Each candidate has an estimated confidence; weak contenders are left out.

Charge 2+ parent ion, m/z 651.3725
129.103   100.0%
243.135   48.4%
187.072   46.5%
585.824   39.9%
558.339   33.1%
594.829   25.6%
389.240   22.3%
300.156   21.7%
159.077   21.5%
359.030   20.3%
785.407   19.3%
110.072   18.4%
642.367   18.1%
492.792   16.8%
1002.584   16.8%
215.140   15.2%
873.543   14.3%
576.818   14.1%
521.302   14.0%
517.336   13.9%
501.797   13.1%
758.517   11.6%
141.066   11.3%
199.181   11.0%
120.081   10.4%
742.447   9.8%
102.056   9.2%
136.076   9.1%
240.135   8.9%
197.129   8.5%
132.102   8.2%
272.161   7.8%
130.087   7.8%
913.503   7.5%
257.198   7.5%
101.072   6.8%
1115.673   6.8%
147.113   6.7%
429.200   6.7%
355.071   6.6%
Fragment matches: 102.06 = Imm-E, 132.10 = y1, 159.08 = a2, 187.07 = b2, 243.14 = y2-H2O, 257.20 = int. KK, 272.16 = a3, 300.16 = b3, 389.24 = y3, 429.20 = b4, 492.79 = y8-H2O^2, 501.80 = y8^2, 517.34 = y4, 521.30 = b9^2, 558.34 = y9^2, 576.82 = b10-H2O^2, 585.82 = b10^2, 642.37 = prec-H2O^2, 758.52 = y6, 785.41 = b7, 873.54 = y7, 913.50 = b8, 1002.58 = y8, 1115.67 = y9
Putative peptide: GEIEDKLKKEL (high, 99%)
Modified residues: none
Chemical formula: C57H100N14O20
Theoretical neutral mass: 1300.7238 Da
Cleavages seen: 8 of 10
From protein: Golgin subfamily B member 1 (GOLGB1, Q14789)
Residues: 2674-2684
Measured neutral mass: 1300.730 Da
Residues whose order the peaks leave open: G1-E2, K6-L7

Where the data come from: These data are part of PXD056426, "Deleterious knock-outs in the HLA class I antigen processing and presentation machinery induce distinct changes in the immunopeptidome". Sample from Homo sapiens. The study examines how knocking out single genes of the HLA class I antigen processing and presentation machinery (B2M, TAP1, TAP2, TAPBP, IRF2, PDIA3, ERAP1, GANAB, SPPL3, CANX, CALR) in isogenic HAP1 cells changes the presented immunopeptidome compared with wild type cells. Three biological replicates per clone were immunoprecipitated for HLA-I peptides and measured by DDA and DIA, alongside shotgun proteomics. Experimental condition: strain: HAP1; material: cultured cells; extract: HLA class I immunopeptides (W6/32 immunoprecipitation). Protease treatment was omitted before the peptides were measured. Measured on Q Exactive HF (HCD).